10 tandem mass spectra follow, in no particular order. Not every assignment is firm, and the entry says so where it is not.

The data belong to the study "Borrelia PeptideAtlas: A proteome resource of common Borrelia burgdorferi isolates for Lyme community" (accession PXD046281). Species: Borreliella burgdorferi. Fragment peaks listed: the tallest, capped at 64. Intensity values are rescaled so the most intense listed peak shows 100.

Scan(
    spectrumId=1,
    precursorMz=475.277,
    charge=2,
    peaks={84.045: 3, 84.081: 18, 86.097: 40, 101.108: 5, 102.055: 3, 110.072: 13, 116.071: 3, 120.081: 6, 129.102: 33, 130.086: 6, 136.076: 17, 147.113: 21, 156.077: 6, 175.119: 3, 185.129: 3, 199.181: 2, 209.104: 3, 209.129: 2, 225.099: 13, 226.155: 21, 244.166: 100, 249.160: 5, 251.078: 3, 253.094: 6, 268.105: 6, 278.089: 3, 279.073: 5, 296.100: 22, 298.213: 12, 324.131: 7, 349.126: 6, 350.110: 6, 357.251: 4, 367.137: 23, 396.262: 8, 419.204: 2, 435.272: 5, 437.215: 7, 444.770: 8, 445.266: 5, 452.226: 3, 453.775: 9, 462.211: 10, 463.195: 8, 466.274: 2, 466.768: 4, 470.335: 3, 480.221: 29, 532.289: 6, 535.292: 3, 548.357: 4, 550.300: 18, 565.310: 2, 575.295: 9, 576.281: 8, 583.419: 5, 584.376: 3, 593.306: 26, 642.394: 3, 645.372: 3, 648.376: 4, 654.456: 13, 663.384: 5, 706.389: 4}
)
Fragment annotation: -
Proposed sequence: no reliable match

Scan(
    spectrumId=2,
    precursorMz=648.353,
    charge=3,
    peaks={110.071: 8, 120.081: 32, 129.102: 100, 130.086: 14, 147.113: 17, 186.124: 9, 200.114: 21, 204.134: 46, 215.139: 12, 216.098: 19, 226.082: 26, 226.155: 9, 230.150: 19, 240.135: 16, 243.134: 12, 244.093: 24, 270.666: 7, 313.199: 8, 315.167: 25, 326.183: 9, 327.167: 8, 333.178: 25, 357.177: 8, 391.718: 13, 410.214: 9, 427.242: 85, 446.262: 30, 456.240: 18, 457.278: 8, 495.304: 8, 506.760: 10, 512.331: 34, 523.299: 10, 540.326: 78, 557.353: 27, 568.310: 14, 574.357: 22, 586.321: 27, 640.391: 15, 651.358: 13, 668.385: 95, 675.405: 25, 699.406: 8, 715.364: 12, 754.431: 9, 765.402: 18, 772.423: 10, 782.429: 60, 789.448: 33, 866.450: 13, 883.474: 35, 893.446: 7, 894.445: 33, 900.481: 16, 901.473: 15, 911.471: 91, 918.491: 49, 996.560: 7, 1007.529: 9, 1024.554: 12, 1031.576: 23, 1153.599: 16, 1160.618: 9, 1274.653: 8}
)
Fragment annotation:
| m/z | ion |
|---|---|
| 147.113 | y1 |
| 204.134 | y2 |
| 333.178 | y3 |
| 446.262 | y4 |
| 574.357 | y5 |
| 675.405 | y6 |
| 789.448 | y7 |
| 918.491 | y8 |
| 1031.576 | y9 |
| 1160.618 | y10 |
| 1274.653 | y11 |
| 427.242 | b3 |
| 540.326 | b4 |
| 270.666 | b4(2+) |
| 668.385 | b5 |
| 782.429 | b6 |
| 391.718 | b6(2+) |
| 911.471 | b7 |
| 456.240 | b7(2+) |
| 1024.554 | b8 |
| 1153.599 | b9 |
| 129.102 | y1-H2O |
| 130.086 | y1-NH3 |
| 186.124 | y2-H2O |
| 315.167 | y3-H2O |
| 772.423 | y7-NH3 |
| 900.481 | y8-H2O |
| 901.473 | y8-NH3 |
| 410.214 | b3-NH3 |
| 523.299 | b4-NH3 |
| 651.358 | b5-NH3 |
| 326.183 | b5-NH3(2+) |
| 765.402 | b6-NH3 |
| 893.446 | b7-H2O |
| 894.445 | b7-NH3 |
| 1007.529 | b8-NH3 |
| 568.310 | b9-H2O(2+) |
| 754.431 | a6 |
| 883.474 | a7 |
| 996.560 | a8 |
| 215.139 | int(EL-CO) |
| 216.098 | int(NT) |
| 226.082 | int(NE-H2O) |
| 230.150 | int(TK) |
| 243.134 | int(EL) |
| 244.093 | int(NE) |
| 357.177 | int(N(+0.98)LQ) |
| 457.278 | int(NTKI) |
Proposed sequence: (+42.01)-RIN(+0.98)LQNELENTKIEGK isolated at M+1
Certainty: 90%
Alternatives: -
Molecular formula: C82H140N24O30
Cleavages seen: 13 of 15

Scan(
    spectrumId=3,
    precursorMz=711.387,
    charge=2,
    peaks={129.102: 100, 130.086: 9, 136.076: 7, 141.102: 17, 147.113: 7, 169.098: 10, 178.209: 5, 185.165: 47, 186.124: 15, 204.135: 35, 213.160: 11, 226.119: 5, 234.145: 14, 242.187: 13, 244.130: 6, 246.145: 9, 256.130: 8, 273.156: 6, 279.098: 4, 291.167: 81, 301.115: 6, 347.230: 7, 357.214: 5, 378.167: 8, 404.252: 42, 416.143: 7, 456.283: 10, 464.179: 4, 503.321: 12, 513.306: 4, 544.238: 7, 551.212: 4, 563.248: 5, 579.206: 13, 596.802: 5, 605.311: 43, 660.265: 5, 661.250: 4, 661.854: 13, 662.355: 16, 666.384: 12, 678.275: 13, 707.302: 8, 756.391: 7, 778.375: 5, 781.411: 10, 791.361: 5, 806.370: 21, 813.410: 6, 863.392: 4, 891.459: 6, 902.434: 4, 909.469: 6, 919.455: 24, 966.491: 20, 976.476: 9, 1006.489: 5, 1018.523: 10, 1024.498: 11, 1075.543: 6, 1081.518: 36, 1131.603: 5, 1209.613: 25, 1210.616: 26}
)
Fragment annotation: -
Proposed sequence: no confident match

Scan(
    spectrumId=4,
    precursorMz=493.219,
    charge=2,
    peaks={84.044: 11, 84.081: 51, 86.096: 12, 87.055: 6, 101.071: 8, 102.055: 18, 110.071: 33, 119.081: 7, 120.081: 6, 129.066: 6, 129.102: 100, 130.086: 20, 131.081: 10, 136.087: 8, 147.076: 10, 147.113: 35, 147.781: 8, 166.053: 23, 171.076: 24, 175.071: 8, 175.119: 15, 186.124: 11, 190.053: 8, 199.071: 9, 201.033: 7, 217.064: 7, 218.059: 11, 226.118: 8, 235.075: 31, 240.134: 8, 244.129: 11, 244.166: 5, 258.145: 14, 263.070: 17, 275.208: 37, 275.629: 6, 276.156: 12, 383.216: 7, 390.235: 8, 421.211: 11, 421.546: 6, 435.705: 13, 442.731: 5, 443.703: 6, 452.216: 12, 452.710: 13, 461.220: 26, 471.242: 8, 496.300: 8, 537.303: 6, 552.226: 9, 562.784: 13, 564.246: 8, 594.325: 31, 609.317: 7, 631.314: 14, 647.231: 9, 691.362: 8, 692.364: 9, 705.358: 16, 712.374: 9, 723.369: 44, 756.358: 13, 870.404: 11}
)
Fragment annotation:
| m/z | ion |
|---|---|
| 147.113 | y1 |
| 275.208 | y2 |
| 390.235 | y3 |
| 537.303 | y4 |
| 594.325 | y5 |
| 723.369 | y6 |
| 870.404 | y7 |
| 435.705 | y7(2+) |
| 263.070 | b2 |
| 129.102 | y1-H2O |
| 130.086 | y1-NH3 |
| 705.358 | y6-H2O |
| 199.071 | b2-CH4SO |
| 647.231 | b6-CH4SO |
| 235.075 | a2 |
| 461.220 | p-CH4SO(2+) |
| 84.044 | immonium E-H2O |
| 84.081 | immonium K-NH3 |
| 102.055 | immonium E |
| 120.081 | immonium F |
Proposed sequence: N(+0.98)M(+15.99)EGFDKK
Certainty: 99%
Alternatives: -
Molecular formula: C41H64N10O16S
Cleavages seen: 7 of 7

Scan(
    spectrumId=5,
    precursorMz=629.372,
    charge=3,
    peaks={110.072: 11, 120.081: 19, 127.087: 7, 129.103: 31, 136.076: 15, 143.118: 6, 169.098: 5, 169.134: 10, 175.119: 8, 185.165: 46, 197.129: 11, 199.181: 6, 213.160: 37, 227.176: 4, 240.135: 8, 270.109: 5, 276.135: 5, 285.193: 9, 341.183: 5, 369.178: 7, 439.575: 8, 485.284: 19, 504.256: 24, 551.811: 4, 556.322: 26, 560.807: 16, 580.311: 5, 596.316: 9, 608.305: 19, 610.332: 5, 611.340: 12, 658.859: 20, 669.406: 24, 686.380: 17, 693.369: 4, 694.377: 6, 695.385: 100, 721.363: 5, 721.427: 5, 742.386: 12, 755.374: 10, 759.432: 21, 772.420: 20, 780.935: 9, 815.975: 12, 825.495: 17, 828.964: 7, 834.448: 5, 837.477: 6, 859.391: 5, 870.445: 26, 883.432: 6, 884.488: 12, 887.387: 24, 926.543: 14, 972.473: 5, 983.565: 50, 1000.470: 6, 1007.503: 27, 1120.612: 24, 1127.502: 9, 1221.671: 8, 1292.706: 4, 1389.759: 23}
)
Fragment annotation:
| m/z | ion |
|---|---|
| 175.119 | y1 |
| 485.284 | y5 |
| 556.322 | y6 |
| 669.406 | y7 |
| 825.495 | y9 |
| 926.543 | y10 |
| 983.565 | y11 |
| 1221.671 | y13 |
| 611.340 | y13(2+) |
| 1292.706 | y14 |
| 1389.759 | y15 |
| 695.385 | y15(2+) |
| 759.432 | y16(2+) |
| 815.975 | y17(2+) |
| 551.811 | y12-H2O(2+) |
| 686.380 | y15-H2O(2+) |
| 227.176 | a2 |
| 169.098 | int(PA) |
| 169.134 | int(PV-CO) |
| 185.165 | int(VI-CO) |
| 197.129 | int(PV) |
| 213.160 | int(VI) |
| 110.072 | immonium H |
Proposed sequence: (+42.01)-VLIKPATHGTGVIAGGPVR isolated at M+1
Certainty: 99%
Alternatives: -
Molecular formula: C85H145N25O23
Cleavages seen: 12 of 18

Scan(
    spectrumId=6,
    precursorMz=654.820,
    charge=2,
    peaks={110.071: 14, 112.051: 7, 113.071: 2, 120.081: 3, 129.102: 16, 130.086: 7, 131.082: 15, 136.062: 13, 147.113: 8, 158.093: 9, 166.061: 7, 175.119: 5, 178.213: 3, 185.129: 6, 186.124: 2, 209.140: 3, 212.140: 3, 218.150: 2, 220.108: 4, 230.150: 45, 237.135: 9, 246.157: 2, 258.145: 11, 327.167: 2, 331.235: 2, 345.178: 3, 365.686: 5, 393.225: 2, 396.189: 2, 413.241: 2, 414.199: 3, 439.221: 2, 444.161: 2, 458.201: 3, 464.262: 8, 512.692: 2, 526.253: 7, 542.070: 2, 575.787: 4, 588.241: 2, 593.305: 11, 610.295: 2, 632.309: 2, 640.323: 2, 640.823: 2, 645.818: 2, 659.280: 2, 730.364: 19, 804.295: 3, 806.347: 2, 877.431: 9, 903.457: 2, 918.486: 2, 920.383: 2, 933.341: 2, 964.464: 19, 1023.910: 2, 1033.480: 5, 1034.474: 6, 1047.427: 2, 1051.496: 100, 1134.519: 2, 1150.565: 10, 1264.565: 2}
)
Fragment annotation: -
Proposed sequence: no peptide assigned

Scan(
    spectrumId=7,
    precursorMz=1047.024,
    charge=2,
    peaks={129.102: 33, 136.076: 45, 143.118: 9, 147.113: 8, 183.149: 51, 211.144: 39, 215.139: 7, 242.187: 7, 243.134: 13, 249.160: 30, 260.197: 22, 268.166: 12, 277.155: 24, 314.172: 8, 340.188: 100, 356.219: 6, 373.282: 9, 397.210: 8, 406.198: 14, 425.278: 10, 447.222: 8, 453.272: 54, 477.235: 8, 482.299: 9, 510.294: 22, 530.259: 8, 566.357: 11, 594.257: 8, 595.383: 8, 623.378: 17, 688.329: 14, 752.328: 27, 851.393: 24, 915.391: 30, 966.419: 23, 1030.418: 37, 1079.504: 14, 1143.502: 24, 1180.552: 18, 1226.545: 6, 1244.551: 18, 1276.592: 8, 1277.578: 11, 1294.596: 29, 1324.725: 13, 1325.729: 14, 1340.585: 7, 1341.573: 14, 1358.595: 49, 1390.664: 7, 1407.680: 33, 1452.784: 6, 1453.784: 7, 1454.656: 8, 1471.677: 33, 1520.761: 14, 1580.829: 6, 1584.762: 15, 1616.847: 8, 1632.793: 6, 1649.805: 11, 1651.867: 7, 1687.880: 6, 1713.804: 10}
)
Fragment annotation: -
Proposed sequence: none found

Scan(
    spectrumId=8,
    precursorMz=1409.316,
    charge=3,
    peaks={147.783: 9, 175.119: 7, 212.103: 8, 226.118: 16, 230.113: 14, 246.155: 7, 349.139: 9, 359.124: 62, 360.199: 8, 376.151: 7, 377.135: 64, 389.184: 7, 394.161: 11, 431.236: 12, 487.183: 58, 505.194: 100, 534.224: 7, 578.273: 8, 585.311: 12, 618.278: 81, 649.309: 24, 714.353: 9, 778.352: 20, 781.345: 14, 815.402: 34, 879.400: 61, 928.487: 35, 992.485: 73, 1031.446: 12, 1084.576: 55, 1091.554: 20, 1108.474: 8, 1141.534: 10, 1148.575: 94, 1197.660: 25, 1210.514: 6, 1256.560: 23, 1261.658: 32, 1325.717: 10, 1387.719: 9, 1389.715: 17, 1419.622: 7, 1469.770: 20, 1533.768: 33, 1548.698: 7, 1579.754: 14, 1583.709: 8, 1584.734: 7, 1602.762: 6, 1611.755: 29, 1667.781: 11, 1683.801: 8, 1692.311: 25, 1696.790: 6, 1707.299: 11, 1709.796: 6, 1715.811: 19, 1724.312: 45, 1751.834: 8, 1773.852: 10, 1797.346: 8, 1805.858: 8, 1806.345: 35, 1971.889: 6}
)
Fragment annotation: -
Proposed sequence: unassigned

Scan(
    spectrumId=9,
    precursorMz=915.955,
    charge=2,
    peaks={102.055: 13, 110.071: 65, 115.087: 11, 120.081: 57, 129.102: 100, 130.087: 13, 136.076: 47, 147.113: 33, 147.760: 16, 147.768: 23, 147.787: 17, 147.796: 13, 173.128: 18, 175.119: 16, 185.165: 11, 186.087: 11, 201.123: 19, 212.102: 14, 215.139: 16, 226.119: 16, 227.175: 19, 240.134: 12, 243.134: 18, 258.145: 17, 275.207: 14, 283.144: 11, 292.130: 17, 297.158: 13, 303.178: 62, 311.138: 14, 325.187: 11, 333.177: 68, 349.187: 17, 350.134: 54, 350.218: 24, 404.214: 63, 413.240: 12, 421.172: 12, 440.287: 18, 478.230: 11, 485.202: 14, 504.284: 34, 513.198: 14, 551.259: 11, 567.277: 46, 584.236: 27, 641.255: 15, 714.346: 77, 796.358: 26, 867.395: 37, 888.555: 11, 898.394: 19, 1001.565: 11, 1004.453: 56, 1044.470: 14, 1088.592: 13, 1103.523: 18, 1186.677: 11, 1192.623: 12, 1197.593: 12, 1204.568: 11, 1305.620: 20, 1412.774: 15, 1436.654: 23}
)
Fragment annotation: -
Proposed sequence: not identified

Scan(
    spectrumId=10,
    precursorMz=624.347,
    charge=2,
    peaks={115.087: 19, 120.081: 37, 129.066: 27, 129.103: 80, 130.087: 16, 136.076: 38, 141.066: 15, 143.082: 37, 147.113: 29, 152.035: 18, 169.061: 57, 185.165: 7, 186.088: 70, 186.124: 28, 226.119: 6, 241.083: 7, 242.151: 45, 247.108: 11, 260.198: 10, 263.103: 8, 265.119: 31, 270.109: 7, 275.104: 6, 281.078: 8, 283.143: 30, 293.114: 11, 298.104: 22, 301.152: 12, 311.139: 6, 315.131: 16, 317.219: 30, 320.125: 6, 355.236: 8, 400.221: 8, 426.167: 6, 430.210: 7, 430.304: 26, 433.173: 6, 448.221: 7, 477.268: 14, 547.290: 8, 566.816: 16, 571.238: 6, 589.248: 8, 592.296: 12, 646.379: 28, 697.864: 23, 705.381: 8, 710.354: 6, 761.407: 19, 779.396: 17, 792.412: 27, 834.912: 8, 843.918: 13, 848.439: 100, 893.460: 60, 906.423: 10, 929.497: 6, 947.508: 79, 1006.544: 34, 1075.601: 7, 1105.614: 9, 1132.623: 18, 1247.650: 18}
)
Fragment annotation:
| m/z | ion |
|---|---|
| 147.113 | y1 |
| 477.268 | y4 |
| 592.296 | y5 |
| 705.381 | y6 |
| 792.412 | y7 |
| 893.460 | y8 |
| 1006.544 | y9 |
| 1105.614 | y10 |
| 129.103 | y1-H2O |
| 130.087 | y1-NH3 |
Proposed sequence: (+42.01)-VVITSIDSKDK isolated at M+1
Certainty: 90%
Alternatives: -
Molecular formula: C54H95N13O20
Cleavages seen: 8 of 10